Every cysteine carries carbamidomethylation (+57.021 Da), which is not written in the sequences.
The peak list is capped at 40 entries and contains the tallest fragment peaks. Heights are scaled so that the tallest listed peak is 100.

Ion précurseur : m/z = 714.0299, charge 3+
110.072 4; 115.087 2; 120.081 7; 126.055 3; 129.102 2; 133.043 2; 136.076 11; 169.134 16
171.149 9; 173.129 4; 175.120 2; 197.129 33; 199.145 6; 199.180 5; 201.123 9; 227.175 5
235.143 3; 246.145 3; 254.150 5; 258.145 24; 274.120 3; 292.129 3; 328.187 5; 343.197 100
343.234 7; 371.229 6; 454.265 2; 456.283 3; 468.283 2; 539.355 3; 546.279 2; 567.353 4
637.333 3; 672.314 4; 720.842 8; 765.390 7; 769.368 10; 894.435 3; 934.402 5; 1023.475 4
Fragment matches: 175.120: y1, 637.333: y5, 672.314: y11^2, 720.842: y12^2, 769.368: y13^2, 227.175: b2, 199.180: a2, 110.072: H immonium, 136.076: Y immonium
Call: LLYVNPPPHLEDDTPYTR
Conf.: high
PTMs: none; Molecular formula: C98H146N24O30; Precursor mass error: +2.0 ppm; Backbone bonds with an ion: 6 of 17; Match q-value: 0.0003; Organism: Saccharomyces cerevisiae; Observed mass: 2139.068 Da

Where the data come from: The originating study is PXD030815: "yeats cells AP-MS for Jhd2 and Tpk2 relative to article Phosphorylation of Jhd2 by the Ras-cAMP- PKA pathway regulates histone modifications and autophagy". The sample is from Saccharomyces cerevisiae. Recorded for this sample: material: affinity-purified protein complexes from cell lysate; medium: YPD rich medium; time: grown to OD600 1.0; extract: anti-FLAG or IgG bead affinity purification, on-bead trypsin digest. The protein sample was treated with trypsin for digestion. Recorded with HCD fragmentation (instrument: Q Exactive HF).